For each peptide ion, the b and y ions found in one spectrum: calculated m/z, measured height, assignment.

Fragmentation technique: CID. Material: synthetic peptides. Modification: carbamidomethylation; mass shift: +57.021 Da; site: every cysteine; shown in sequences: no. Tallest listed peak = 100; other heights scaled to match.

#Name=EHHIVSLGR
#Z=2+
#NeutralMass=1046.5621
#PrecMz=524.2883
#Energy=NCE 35
mz[175.119]=11.91 y(1)
mz[232.140]=5.32 y(2)
mz[259.130]=2.38 b(4)^2+
mz[266.166]=7.38 y(5)^2+
mz[267.109]=45.31 b(2)
mz[345.224]=12.50 y(3)
mz[352.180]=2.15 b(6)^2+
mz[391.238]=40.14 y(7)^2+
mz[404.168]=20.69 b(3)
mz[432.257]=23.25 y(4)
mz[459.767]=52.49 y(8)^2+
mz[517.252]=27.59 b(4)
mz[531.325]=44.63 y(5)
mz[616.320]=7.42 b(5)
mz[644.409]=38.26 y(6)
mz[703.352]=2.99 b(6)
mz[781.468]=100.00 y(7)
mz[816.436]=1.89 b(7)
mz[873.458]=9.44 b(8)
mz[918.527]=4.66 y(8)
END

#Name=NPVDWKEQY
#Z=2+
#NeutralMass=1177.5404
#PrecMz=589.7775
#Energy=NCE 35
mz[182.081]=10.52 y(1)
mz[212.103]=12.57 b(2)
mz[284.142]=0.48 y(4)^2+
mz[310.140]=8.72 y(2)
mz[311.171]=32.13 b(3)
mz[377.182]=0.71 y(5)^2+
mz[426.198]=29.57 b(4)
mz[434.695]=1.13 y(6)^2+
mz[435.211]=2.23 b(7)^2+
mz[439.182]=10.53 y(3)
mz[484.230]=13.93 y(7)^2+
mz[499.241]=27.22 b(8)^2+
mz[532.756]=78.17 y(8)^2+
mz[567.277]=33.13 y(4)
mz[612.278]=8.84 b(5)
mz[740.373]=8.87 b(6)
mz[753.357]=46.02 y(5)
mz[868.384]=100.00 y(6)
mz[869.415]=40.58 b(7)
mz[967.452]=21.86 y(7)
mz[997.474]=18.52 b(8)
mz[1064.505]=0.71 y(8)
END

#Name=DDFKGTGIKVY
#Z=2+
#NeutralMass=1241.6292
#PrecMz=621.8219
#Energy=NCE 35
mz[182.081]=2.33 y(1)
mz[231.061]=2.67 b(2)
mz[281.150]=13.68 y(2)
mz[282.127]=1.22 b(5)^2+
mz[361.161]=0.40 b(7)^2+
mz[369.213]=0.08 y(7)^2+
mz[378.130]=4.05 b(3)
mz[409.245]=10.96 y(3)
mz[417.703]=0.73 b(8)^2+
mz[433.261]=4.37 y(8)^2+
mz[481.751]=2.00 b(9)^2+
mz[506.795]=66.80 y(9)^2+
mz[522.329]=50.29 y(4)
mz[531.285]=100.00 b(10)^2+
mz[563.246]=3.88 b(5)
mz[564.308]=20.98 y(10)^2+
mz[579.350]=5.80 y(5)
mz[664.294]=3.28 b(6)
mz[680.398]=3.10 y(6)
mz[721.315]=2.02 b(7)
mz[737.419]=24.88 y(7)
mz[834.399]=24.66 b(8)
mz[865.514]=6.67 y(8)
mz[962.494]=32.59 b(9)
mz[1012.583]=1.39 y(9)
mz[1061.563]=1.64 b(10)
mz[1127.609]=0.10 y(10)
END

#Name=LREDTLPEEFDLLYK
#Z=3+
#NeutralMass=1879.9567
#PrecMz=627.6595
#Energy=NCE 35
mz[200.121]=0.89 b(3)^2+
mz[212.134]=0.68 y(3)^2+
mz[257.635]=0.53 b(4)^2+
mz[270.192]=1.75 b(2)
mz[310.176]=8.52 y(2)
mz[326.189]=0.35 y(5)^2+
mz[364.701]=3.14 b(6)^2+
mz[399.235]=1.96 b(3)
mz[413.227]=3.48 b(7)^2+
mz[423.260]=3.91 y(3)
mz[464.245]=2.40 y(7)^2+
mz[477.748]=5.55 b(8)^2+
mz[514.262]=4.15 b(4)
mz[528.766]=2.94 y(8)^2+
mz[536.344]=5.00 y(4)
mz[542.269]=15.89 b(9)^2+
mz[577.292]=100.00 y(9)^2+
mz[615.310]=11.57 b(5)
mz[615.804]=11.57 b(10)^2+
mz[651.371]=5.33 y(5)
mz[673.317]=2.76 b(11)^2+
mz[684.358]=1.93 y(11)^2+
mz[728.394]=63.48 b(6)
mz[786.401]=14.00 b(13)^2+
mz[798.440]=11.04 y(6)
mz[806.393]=0.91 y(13)^2+
mz[825.446]=1.61 b(7)
mz[867.933]=7.65 b(14)^2+
mz[884.444]=0.52 y(14)^2+
mz[927.482]=6.12 y(7)
mz[954.489]=1.15 b(8)
mz[1056.525]=2.22 y(8)
mz[1083.532]=1.02 b(9)
mz[1153.578]=8.78 y(9)
mz[1266.662]=0.21 y(10)
END

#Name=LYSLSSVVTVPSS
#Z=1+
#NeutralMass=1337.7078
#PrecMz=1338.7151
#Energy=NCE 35
mz[389.203]=0.07 y(4)
mz[477.271]=0.41 b(4)
mz[490.251]=0.07 y(5)
mz[564.303]=0.97 b(5)
mz[589.319]=0.65 y(6)
mz[651.335]=1.16 b(6)
mz[688.388]=0.43 y(7)
mz[750.403]=4.25 b(7)
mz[775.420]=0.16 y(8)
mz[849.472]=19.79 b(8)
mz[862.452]=0.18 y(9)
mz[950.519]=8.62 b(9)
mz[975.536]=0.20 y(10)
mz[1049.588]=100.00 b(10)
mz[1062.568]=0.20 y(11)
mz[1146.641]=0.69 b(11)
mz[1225.631]=0.04 y(12)
mz[1233.672]=1.27 b(12)
END

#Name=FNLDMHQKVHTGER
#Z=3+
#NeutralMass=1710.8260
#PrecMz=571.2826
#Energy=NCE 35
mz[175.119]=8.64 y(1)
mz[181.095]=0.91 y(3)^2+
mz[262.119]=30.40 b(2)
mz[300.148]=7.72 y(5)^2+
mz[304.162]=1.72 y(2)
mz[349.683]=1.66 y(6)^2+
mz[361.183]=7.01 y(3)
mz[375.203]=6.81 b(3)
mz[413.730]=5.35 y(7)^2+
mz[462.231]=21.37 y(4)
mz[477.759]=6.51 y(8)^2+
mz[490.230]=16.19 b(4)
mz[507.745]=7.97 b(8)^2+
mz[546.289]=21.84 y(9)^2+
mz[557.279]=28.91 b(9)^2+
mz[599.290]=26.81 y(5)
mz[611.809]=28.27 y(10)^2+
mz[621.270]=3.36 b(5)
mz[625.809]=20.81 b(10)^2+
mz[669.323]=63.23 y(11)^2+
mz[676.332]=6.45 b(11)^2+
mz[698.358]=9.61 y(6)
mz[704.843]=2.87 b(12)^2+
mz[725.865]=100.00 y(12)^2+
mz[758.329]=8.00 b(6)
mz[769.364]=34.96 b(13)^2+
mz[782.886]=29.32 y(13)^2+
mz[826.453]=3.91 y(7)
mz[886.388]=3.09 b(7)
mz[954.512]=2.71 y(8)
mz[1014.483]=2.79 b(8)
mz[1113.551]=1.70 b(9)
END

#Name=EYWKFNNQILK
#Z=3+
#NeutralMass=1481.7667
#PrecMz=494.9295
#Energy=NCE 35
mz[147.113]=5.06 y(1)
mz[187.144]=3.67 y(3)^2+
mz[251.173]=0.53 y(4)^2+
mz[260.197]=8.58 y(2)
mz[293.113]=0.79 b(2)
mz[304.147]=0.04 b(4)^2+
mz[308.195]=2.51 y(5)^2+
mz[365.216]=4.89 y(6)^2+
mz[373.281]=8.83 y(3)
mz[377.682]=0.13 b(5)^2+
mz[438.751]=31.84 y(7)^2+
mz[501.340]=3.61 y(4)
mz[502.798]=100.00 y(8)^2+
mz[555.754]=0.13 b(8)^2+
mz[595.838]=68.90 y(9)^2+
mz[607.287]=0.06 b(4)
mz[612.296]=0.29 b(9)^2+
mz[615.382]=10.69 y(5)
mz[668.838]=0.86 b(10)^2+
mz[677.369]=1.78 y(10)^2+
mz[729.425]=4.32 y(6)
mz[754.356]=0.05 b(5)
mz[868.399]=0.04 b(6)
mz[876.494]=1.65 y(7)
mz[982.442]=0.03 b(7)
mz[1004.589]=0.01 y(8)
mz[1110.500]=0.02 b(8)
mz[1190.668]=0.15 y(9)
mz[1223.584]=0.01 b(9)
END

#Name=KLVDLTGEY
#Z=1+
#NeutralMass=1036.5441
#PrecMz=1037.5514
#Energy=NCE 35
mz[311.124]=0.33 y(2)
mz[341.255]=3.74 b(3)
mz[368.145]=0.41 y(3)
mz[456.282]=16.54 b(4)
mz[469.193]=1.98 y(4)
mz[569.366]=19.09 b(5)
mz[582.277]=1.88 y(5)
mz[670.413]=23.77 b(6)
mz[697.304]=2.51 y(6)
mz[727.435]=12.48 b(7)
mz[796.372]=3.73 y(7)
mz[856.477]=100.00 b(8)
mz[909.456]=2.60 y(8)
END

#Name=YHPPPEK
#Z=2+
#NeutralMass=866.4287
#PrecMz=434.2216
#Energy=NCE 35
mz[147.113]=2.37 y(1)
mz[248.121]=0.65 b(4)^2+
mz[276.155]=1.98 y(2)
mz[284.160]=14.03 y(5)^2+
mz[301.130]=88.77 b(2)
mz[352.690]=15.42 y(6)^2+
mz[361.169]=2.05 b(6)^2+
mz[373.208]=2.84 y(3)
mz[398.182]=5.88 b(3)
mz[470.261]=0.37 y(4)
mz[495.235]=2.24 b(4)
mz[567.314]=100.00 y(5)
mz[704.373]=0.13 y(6)
mz[721.330]=2.91 b(6)
END

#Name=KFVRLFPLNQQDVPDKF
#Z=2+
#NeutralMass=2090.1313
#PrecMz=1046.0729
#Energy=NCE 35
mz[294.181]=3.93 y(2)
mz[375.239]=1.82 b(3)
mz[409.208]=4.89 y(3)
mz[501.318]=0.31 b(8)^2+
mz[506.261]=81.93 y(4)
mz[531.340]=9.84 b(4)
mz[558.340]=0.52 b(9)^2+
mz[602.304]=1.49 y(10)^2+
mz[605.329]=71.68 y(5)
mz[622.369]=2.60 b(10)^2+
mz[644.424]=10.01 b(5)
mz[686.398]=2.41 b(11)^2+
mz[720.356]=12.74 y(6)
mz[724.364]=0.98 y(12)^2+
mz[743.912]=19.07 b(12)^2+
mz[791.493]=100.00 b(6)
mz[793.446]=36.87 b(13)^2+
mz[841.972]=4.54 b(14)^2+
mz[848.415]=5.40 y(7)
mz[858.957]=6.34 y(14)^2+
mz[888.545]=7.21 b(7)
mz[899.486]=83.11 b(15)^2+
mz[908.491]=8.66 y(15)^2+
mz[963.533]=83.25 b(16)^2+
mz[976.473]=5.73 y(8)
mz[982.025]=17.92 y(16)^2+
mz[1001.629]=25.71 b(8)
END

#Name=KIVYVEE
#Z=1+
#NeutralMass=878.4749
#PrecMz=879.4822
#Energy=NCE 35
mz[277.103]=1.69 y(2)
mz[341.255]=8.82 b(3)
mz[376.171]=10.60 y(3)
mz[504.318]=21.89 b(4)
mz[539.235]=6.86 y(4)
mz[603.386]=100.00 b(5)
mz[638.303]=9.24 y(5)
mz[732.429]=92.77 b(6)
mz[751.387]=6.24 y(6)
END

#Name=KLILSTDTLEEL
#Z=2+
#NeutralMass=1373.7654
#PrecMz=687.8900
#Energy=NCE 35
mz[242.186]=1.90 b(2)
mz[261.145]=0.33 y(2)
mz[355.270]=0.55 b(3)
mz[386.234]=0.03 b(7)^2+
mz[390.187]=0.18 y(3)
mz[468.354]=0.64 b(4)
mz[503.271]=1.04 y(4)
mz[622.343]=100.00 b(11)^2+
mz[656.434]=17.46 b(6)
mz[719.346]=10.05 y(6)
mz[820.393]=2.04 y(7)
mz[872.509]=0.15 b(8)
mz[907.425]=0.08 y(8)
mz[985.593]=1.07 b(9)
mz[1020.510]=0.36 y(9)
mz[1114.635]=0.14 b(10)
mz[1133.594]=13.75 y(10)
mz[1243.678]=0.11 b(11)
mz[1246.678]=6.08 y(11)
END

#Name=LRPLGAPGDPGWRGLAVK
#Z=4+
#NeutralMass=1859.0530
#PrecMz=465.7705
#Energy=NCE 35
mz[147.113]=0.17 y(1)
mz[159.113]=0.08 y(3)^2+
mz[184.126]=0.16 b(3)^2+
mz[215.147]=0.19 y(6)^3+
mz[240.668]=0.21 b(4)^2+
mz[244.166]=0.03 y(5)^2+
mz[246.181]=0.09 y(2)
mz[269.179]=0.51 b(5)^2+
mz[270.192]=3.14 b(2)
mz[277.173]=0.20 y(7)^3+
mz[296.180]=0.18 y(8)^3+
mz[304.698]=32.52 b(6)^2+
mz[317.218]=0.05 y(3)
mz[322.216]=0.08 y(6)^2+
mz[328.531]=0.36 y(9)^3+
mz[353.224]=2.96 b(7)^2+
mz[366.873]=0.30 y(10)^3+
mz[367.245]=0.30 b(3)
mz[381.735]=0.79 b(8)^2+
mz[418.231]=100.00 y(12)^3+
mz[430.302]=0.48 y(4)
mz[439.248]=9.49 b(9)^2+
mz[441.910]=2.76 y(13)^3+
mz[443.767]=1.82 y(8)^2+
mz[458.586]=0.23 b(13)^3+
mz[460.918]=0.01 y(14)^3+
mz[477.593]=0.15 b(14)^3+
mz[480.329]=0.49 b(4)
mz[487.324]=0.20 y(5)
mz[492.293]=19.95 y(9)^2+
mz[498.612]=0.21 y(15)^3+
mz[515.288]=0.09 b(15)^3+
mz[516.285]=0.32 b(11)^2+
mz[530.963]=0.86 y(16)^3+
mz[537.351]=4.34 b(5)
mz[549.806]=0.98 y(10)^2+
mz[578.317]=4.58 y(11)^2+
mz[608.388]=27.29 b(6)
mz[609.325]=11.33 b(12)^2+
mz[626.844]=59.13 y(12)^2+
mz[643.425]=0.12 y(6)
mz[662.362]=0.32 y(13)^2+
mz[687.375]=0.11 b(13)^2+
mz[690.873]=0.49 y(14)^2+
mz[705.441]=0.11 b(7)
mz[715.886]=0.10 b(14)^2+
mz[747.415]=0.26 y(15)^2+
mz[762.462]=0.10 b(8)
mz[772.428]=0.11 b(15)^2+
mz[829.504]=0.03 y(7)
mz[857.481]=0.01 b(17)^2+
mz[877.489]=0.05 b(9)
mz[983.578]=0.14 y(9)
END